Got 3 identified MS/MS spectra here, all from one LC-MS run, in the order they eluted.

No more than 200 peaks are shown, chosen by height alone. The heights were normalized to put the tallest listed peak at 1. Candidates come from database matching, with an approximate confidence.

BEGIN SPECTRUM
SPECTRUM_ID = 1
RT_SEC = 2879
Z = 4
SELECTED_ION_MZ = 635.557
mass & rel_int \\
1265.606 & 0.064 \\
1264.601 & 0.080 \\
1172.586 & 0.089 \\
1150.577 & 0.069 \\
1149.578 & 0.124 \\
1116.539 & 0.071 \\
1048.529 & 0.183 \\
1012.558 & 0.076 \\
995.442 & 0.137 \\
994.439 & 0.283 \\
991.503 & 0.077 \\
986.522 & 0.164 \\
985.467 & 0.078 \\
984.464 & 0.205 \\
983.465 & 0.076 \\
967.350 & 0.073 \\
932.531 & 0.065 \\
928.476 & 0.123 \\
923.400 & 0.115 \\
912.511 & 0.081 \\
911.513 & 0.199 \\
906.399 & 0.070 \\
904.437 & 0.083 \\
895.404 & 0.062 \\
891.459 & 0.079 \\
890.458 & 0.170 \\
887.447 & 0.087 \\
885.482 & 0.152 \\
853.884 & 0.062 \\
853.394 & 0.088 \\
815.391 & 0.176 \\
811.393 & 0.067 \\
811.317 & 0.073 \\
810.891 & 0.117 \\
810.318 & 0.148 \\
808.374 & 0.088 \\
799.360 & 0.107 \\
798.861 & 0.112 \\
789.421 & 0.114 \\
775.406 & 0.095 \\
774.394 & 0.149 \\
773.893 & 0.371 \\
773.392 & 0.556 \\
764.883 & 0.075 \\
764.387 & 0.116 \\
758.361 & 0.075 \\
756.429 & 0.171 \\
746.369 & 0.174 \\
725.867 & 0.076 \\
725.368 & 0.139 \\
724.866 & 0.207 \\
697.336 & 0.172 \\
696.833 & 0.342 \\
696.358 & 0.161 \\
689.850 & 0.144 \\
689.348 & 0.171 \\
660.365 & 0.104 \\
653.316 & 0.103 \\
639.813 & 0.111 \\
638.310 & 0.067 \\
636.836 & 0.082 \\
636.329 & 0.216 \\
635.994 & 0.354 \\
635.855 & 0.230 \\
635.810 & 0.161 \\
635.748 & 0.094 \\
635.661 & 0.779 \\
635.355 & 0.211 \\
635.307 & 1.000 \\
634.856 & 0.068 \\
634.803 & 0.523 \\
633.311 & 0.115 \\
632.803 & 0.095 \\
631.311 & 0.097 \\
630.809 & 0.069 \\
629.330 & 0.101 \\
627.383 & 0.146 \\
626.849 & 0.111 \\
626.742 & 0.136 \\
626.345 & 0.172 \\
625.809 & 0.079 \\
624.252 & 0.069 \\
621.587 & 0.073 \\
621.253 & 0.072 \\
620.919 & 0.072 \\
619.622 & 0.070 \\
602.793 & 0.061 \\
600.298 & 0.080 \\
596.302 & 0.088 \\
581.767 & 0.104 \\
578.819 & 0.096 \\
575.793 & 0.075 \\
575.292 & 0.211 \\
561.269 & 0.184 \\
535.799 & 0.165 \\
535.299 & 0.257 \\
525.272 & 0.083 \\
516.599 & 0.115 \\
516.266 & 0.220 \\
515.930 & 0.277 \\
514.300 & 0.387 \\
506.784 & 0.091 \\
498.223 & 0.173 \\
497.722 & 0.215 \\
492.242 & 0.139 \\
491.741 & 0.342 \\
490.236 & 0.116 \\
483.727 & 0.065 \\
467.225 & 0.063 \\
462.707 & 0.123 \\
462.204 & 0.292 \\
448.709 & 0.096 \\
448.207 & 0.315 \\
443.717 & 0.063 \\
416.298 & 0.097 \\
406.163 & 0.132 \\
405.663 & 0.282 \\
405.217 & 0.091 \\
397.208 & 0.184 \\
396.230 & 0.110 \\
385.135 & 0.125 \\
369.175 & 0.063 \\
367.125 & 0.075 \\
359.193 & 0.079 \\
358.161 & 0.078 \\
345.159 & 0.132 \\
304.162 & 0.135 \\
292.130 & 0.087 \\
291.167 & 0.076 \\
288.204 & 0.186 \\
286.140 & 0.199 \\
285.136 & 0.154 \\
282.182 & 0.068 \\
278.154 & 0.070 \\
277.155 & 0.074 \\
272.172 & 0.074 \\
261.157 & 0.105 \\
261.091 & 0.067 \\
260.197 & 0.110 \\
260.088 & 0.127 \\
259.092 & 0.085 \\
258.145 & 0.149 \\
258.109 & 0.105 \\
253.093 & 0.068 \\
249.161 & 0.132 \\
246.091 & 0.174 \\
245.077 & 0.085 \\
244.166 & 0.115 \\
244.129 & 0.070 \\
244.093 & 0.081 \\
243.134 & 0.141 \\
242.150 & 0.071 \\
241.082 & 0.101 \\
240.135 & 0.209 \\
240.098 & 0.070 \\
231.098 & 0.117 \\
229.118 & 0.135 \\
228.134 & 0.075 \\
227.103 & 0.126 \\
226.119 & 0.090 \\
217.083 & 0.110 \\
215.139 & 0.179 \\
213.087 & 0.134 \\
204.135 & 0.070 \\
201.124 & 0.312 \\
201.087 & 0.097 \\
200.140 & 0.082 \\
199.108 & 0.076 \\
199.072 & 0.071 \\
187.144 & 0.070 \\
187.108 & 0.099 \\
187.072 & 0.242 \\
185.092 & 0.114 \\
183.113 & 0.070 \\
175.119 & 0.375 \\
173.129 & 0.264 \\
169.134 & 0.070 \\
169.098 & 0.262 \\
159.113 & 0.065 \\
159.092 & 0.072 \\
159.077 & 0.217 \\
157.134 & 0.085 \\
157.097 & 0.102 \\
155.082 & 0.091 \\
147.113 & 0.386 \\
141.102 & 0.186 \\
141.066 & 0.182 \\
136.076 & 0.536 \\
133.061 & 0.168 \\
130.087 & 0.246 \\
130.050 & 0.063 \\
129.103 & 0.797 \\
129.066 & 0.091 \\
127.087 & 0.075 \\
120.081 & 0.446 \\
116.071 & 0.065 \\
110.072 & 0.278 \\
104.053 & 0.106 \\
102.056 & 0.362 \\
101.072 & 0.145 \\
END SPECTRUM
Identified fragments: 147.113 (y1 +K), 260.197 (y2 +L), 416.298 (y3 +R), 660.365 (y5 +ED), 890.458 (y7 +TE), 991.503 (y8 +T), 1048.529 (y9 +G), 1149.578 (y10 +T), 575.292 (y10²⁺), 1264.601 (y11 +D), 632.803 (y11²⁺), 689.348 (y12²⁺ +L), 724.866 (y13²⁺ +A), 773.392 (y14²⁺ +P), 515.930 (y14³⁺), 187.072 (b2 +GE), 810.318 (b7), 405.663 (b7²⁺), 923.400 (b8 +L), 462.204 (b8²⁺), 994.439 (b9 +A), 497.722 (b9²⁺), 581.767 (b11²⁺ +PA), 638.310 (b12²⁺ +L), 129.103 (y1-H2O), 130.087 (y1-NH3), 200.140 (y3-NH3²⁺), 514.300 (y4-NH3), 764.387 (y14-H2O²⁺), 159.077 (a2), 895.404 (a8), 240.135 (internal APA), 282.182 (internal LAP), 397.208 (internal DLAP), 102.056 (immonium E), 110.072 (immonium H), 120.081 (immonium F), 406.163 (b7²⁺+i), 462.707 (b8²⁺+i), 498.223 (b9²⁺+i), 516.266 (y14³⁺+i), 516.599 (y14³⁺+2i), 575.793 (y10²⁺+i), 689.850 (y12²⁺+i), 725.368 (y13²⁺+i), 725.867 (y13²⁺+2i), 764.883 (y14-H2O²⁺+i), 773.893 (y14²⁺+i), 774.394 (y14²⁺+2i), 811.317 (b7+i), 891.459 (y7+i), 995.442 (b9+i), 1150.577 (y10+i), 1265.606 (y11+i)
Ranking:
  GEFSHHDLAPALDTGTTEEDRLK (0.99)

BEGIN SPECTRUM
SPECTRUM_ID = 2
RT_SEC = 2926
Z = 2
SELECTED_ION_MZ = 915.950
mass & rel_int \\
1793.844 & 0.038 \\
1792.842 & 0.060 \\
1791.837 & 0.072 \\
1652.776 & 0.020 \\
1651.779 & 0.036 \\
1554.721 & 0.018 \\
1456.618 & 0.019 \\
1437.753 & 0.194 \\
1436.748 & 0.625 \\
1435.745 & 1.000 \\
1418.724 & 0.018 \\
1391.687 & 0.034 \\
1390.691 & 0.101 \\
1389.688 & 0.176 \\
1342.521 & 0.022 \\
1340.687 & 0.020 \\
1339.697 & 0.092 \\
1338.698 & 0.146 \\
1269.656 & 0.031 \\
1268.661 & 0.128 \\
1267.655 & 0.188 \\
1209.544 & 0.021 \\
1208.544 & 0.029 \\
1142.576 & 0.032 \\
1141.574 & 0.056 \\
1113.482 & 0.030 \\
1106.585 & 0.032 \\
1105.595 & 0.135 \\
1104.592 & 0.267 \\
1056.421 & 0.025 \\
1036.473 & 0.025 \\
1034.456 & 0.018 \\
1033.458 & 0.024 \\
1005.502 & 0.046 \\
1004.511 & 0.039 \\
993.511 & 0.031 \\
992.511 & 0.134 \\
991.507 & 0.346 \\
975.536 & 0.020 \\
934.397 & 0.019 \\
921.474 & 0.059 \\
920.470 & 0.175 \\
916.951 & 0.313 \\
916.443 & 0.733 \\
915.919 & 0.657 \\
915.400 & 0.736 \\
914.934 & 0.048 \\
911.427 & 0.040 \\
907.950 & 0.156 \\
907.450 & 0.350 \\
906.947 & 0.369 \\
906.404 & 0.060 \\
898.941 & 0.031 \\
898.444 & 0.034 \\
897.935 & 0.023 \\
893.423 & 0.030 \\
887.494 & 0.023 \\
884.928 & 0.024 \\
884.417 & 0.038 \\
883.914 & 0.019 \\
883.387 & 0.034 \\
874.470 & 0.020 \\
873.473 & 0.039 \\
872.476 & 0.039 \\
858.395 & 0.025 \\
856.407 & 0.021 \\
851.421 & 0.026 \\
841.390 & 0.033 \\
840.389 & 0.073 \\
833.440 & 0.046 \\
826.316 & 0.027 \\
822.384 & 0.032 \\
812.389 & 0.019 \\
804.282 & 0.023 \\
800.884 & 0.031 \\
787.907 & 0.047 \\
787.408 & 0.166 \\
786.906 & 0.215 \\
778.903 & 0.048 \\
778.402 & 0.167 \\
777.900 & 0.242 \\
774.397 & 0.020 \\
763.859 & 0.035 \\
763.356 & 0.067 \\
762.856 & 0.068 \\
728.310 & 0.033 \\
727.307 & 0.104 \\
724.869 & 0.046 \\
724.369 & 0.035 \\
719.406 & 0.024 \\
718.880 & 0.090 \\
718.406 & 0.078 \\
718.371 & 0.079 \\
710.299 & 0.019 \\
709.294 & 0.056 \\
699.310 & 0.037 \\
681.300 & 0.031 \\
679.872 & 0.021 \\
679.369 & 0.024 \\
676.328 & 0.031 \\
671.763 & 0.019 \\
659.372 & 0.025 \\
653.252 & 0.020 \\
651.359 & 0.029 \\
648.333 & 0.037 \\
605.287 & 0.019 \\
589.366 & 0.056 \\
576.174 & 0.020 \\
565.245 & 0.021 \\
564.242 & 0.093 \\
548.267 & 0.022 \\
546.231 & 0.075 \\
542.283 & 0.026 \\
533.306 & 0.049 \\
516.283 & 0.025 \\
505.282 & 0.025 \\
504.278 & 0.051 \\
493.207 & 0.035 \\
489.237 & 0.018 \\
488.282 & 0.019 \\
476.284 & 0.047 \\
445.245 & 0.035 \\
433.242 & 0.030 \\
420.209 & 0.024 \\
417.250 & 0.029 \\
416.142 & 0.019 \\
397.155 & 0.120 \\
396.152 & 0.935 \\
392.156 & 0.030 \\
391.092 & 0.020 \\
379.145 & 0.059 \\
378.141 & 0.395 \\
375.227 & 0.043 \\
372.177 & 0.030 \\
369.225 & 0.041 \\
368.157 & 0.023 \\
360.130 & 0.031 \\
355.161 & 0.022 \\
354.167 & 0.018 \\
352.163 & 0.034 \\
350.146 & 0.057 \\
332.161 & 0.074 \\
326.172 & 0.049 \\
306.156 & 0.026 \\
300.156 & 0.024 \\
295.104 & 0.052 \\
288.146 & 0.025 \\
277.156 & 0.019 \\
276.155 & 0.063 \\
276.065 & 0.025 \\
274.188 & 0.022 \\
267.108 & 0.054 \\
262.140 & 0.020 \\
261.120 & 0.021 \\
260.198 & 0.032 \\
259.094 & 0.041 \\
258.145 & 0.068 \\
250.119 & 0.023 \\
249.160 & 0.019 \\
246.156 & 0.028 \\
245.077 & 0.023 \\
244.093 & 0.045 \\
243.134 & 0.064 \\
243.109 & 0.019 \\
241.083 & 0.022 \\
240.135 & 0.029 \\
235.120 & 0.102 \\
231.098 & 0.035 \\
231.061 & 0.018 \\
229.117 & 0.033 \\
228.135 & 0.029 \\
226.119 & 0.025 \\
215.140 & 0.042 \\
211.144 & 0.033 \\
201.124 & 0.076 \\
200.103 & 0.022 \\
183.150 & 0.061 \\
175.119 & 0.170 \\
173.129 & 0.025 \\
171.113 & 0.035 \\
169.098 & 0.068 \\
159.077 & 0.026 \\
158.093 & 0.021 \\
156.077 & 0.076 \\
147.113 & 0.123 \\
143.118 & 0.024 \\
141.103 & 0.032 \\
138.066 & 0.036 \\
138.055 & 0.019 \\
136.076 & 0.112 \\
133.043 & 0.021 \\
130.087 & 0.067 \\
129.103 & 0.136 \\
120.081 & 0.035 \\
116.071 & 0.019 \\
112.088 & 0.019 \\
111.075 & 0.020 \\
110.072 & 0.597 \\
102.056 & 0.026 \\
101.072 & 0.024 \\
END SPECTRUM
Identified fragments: 175.119 (y1 +R), 274.188 (y2 +V), 476.284 (y4 +TT), 589.366 (y5 +I), 718.406 (y6 +E), 833.440 (y7 +D), 920.470 (y8 +S), 991.507 (y9 +A), 1104.592 (y10 +L), 1267.655 (y11 +Y), 1338.698 (y12 +A), 1435.745 (y13 +P), 718.371 (y13²⁺), 786.906 (y14²⁺ +H), 851.421 (y15²⁺ +E), 259.094 (b2 +EE), 396.152 (b3 +H), 493.207 (b4 +P), 564.242 (b5 +A), 727.307 (b6 +Y), 840.389 (b7 +L), 911.427 (b8 +A), 1113.482 (b10 +SD), 158.093 (y1-NH3), 1418.724 (y13-NH3), 777.900 (y14-H2O²⁺), 241.083 (b2-H2O), 378.141 (b3-H2O), 546.231 (b5-H2O), 709.294 (b6-H2O), 822.384 (b7-H2O), 893.423 (b8-H2O), 102.056 (a1), 231.098 (a2), 368.157 (a3), 699.310 (a6), 906.947 (prec-H2O²⁺), 141.103 (internal PA-CO), 159.077 (internal AS), 169.098 (internal PA), 173.129 (internal TV-CO), 201.124 (internal TV), 215.140 (internal IT), 235.120 (internal HP), 243.134 (internal EI), 245.077 (internal DE), 249.160 (internal YL-CO), 267.108 (internal EH), 277.156 (internal YL), 306.156 (internal HPA), 332.161 (internal PAY), 445.245 (internal PAYL), 516.283 (internal PAYLA), 110.072 (immonium H), 112.088 (immonium R-NH3), 136.076 (immonium Y), 111.075 (immonium H+i), 379.145 (b3-H2O+i), 397.155 (b3+i), 565.245 (b5+i), 710.299 (b6-H2O+i), 719.406 (y6+i), 728.310 (b6+i), 778.402 (y14-H2O²⁺+i), 778.903 (y14-H2O²⁺+2i), 787.408 (y14²⁺+i), 787.907 (y14²⁺+2i), 841.390 (b7+i), 907.450 (prec-H2O²⁺+i), 907.950 (prec-H2O²⁺+2i), 921.474 (y8+i), 992.511 (y9+i), 993.511 (y9+2i), 1105.595 (y10+i), 1268.661 (y11+i), 1269.656 (y11+2i), 1339.697 (y12+i), 1436.748 (y13+i), 1437.753 (y13+2i)
Ranking:
  EEHPAYLASDEITTVR (0.99)

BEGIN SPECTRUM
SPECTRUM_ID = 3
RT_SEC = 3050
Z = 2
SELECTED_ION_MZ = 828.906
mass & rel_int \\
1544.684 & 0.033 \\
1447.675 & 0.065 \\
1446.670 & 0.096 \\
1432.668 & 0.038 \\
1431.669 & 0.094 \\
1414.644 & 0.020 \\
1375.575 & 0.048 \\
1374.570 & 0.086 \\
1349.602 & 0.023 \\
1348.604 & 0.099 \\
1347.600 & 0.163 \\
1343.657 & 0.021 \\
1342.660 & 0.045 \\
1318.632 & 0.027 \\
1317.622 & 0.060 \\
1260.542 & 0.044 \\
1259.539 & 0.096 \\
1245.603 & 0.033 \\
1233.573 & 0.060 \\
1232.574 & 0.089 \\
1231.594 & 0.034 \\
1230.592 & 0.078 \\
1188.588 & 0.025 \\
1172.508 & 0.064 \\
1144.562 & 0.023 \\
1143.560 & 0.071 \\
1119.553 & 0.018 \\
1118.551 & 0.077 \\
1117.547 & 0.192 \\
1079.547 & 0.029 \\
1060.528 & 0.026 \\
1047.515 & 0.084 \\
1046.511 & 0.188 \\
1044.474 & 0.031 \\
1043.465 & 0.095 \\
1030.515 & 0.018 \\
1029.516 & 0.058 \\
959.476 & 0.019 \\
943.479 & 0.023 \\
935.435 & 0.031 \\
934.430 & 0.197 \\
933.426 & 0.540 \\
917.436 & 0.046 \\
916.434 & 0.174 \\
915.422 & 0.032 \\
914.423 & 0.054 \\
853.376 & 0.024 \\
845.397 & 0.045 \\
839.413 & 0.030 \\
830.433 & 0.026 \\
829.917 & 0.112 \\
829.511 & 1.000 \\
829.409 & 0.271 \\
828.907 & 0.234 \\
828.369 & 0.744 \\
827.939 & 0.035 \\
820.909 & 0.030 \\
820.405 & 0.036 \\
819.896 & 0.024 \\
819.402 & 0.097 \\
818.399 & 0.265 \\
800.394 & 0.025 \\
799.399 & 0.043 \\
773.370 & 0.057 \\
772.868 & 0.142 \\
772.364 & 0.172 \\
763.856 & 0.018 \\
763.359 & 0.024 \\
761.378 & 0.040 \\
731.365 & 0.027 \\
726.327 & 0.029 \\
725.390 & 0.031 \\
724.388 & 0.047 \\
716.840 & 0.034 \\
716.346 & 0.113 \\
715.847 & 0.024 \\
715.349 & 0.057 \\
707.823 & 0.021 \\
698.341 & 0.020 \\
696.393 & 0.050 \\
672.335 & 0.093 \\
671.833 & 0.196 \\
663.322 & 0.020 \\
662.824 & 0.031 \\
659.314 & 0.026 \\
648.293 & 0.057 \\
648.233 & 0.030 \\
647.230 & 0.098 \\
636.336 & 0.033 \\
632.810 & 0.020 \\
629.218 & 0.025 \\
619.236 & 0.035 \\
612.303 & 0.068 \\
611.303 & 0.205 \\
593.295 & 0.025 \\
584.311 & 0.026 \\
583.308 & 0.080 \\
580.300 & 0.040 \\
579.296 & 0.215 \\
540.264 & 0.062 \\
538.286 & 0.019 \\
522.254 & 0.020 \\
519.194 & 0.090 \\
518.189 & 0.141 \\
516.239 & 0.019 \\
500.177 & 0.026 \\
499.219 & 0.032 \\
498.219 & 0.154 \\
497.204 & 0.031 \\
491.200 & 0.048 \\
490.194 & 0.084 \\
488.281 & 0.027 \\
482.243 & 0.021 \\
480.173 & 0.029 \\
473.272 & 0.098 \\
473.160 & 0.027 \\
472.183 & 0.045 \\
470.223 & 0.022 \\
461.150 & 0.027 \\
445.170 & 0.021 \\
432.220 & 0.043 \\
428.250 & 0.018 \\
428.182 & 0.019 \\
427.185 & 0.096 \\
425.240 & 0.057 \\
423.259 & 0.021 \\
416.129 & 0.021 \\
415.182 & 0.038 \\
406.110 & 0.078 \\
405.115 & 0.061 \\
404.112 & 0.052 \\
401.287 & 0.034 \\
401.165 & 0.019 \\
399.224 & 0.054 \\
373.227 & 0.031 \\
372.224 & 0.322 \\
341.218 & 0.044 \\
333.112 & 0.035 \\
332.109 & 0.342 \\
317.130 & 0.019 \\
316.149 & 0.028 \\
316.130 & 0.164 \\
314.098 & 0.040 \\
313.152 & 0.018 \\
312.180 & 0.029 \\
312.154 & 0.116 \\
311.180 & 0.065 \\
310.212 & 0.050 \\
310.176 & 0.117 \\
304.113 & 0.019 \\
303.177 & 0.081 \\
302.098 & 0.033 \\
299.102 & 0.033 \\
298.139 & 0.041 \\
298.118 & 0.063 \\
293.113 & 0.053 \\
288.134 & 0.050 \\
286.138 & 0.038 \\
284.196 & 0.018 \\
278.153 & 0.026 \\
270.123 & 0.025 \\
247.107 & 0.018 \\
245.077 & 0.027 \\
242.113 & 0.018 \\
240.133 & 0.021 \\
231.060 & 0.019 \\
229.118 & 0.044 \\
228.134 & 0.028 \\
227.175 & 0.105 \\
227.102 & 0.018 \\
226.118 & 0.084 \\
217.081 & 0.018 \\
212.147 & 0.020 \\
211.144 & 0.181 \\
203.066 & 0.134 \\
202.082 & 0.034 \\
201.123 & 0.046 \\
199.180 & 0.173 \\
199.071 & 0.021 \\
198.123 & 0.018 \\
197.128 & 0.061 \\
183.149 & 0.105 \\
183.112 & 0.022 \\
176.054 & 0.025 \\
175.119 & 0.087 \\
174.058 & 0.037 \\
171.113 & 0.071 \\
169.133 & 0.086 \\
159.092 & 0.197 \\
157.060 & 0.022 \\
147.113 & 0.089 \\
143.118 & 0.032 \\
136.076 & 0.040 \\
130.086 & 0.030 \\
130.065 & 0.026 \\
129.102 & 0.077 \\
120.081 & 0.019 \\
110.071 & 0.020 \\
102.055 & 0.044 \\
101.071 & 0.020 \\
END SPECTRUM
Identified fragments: 175.119 (y1 +R), 303.177 (y2 +Q), 432.220 (y3 +E), 648.293 (y5 +SE), 761.378 (y6 +L), 818.399 (y7 +G), 933.426 (y8 +N(deam)), 1046.511 (y9 +I), 1117.547 (y10 +A), 1232.574 (y11 +D), 1347.600 (y12 +D), 1446.670 (y13 +V), 772.364 (y14²⁺ +P), 211.144 (b2 +LP), 310.212 (b3 +V), 425.240 (b4 +D), 540.264 (b5 +D), 611.303 (b6 +A), 724.388 (b7 +I), 839.413 (b8 +N(deam)), 763.359 (y14-H2O²⁺), 522.254 (b5-H2O), 593.295 (b6-H2O), 183.149 (a2), 583.308 (a6), 696.393 (a7), 828.907 (prec²⁺), 286.138 (internal IN(deam)G), 302.098 (internal DDA), 312.154 (internal PVD), 399.224 (internal IN(deam)GL), 401.165 (internal VDDA), 415.182 (internal DDAI), 427.185 (internal PVDD), 498.219 (internal PVDDA), 101.071 (immonium Q), 102.055 (immonium E), 212.147 (b2+i), 499.219 (internal PVDDA+i), 584.311 (a6+i), 612.303 (b6+i), 725.390 (b7+i), 763.856 (y14-H2O²⁺+i), 772.868 (y14²⁺+i), 773.370 (y14²⁺+2i), 819.402 (y7+i), 820.405 (y7+2i), 829.409 (prec²⁺+i), 829.917 (prec²⁺+2i), 934.430 (y8+i), 935.435 (y8+2i), 1047.515 (y9+i), 1118.551 (y10+i), 1119.553 (y10+2i), 1233.573 (y11+i), 1348.604 (y12+i), 1349.602 (y12+2i), 1447.675 (y13+i)
Ranking:
  LPVDDAIN(deam)GLSEEQR (0.99)
Likely interfering peptide: LLNSSNIAEHPGFMK (2+, m/z 829.42): 147.113 (y1), 227.175 (b2), 278.153 (y2), 341.218 (b3), 428.250 (b4), 482.243 (y4), 579.296 (y5), 845.397 (y7), 916.434 (y8), 1029.516 (y9), 1079.547 (b10), 1143.560 (y10), 1230.592 (y11), 1317.622 (y12), 1431.669 (y13)

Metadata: Sample organism: Homo sapiens. Recorded for this sample: material: bladder tissue; method: LC-MS/MS, Q Exactive HF. How were the ions fragmented? By HCD.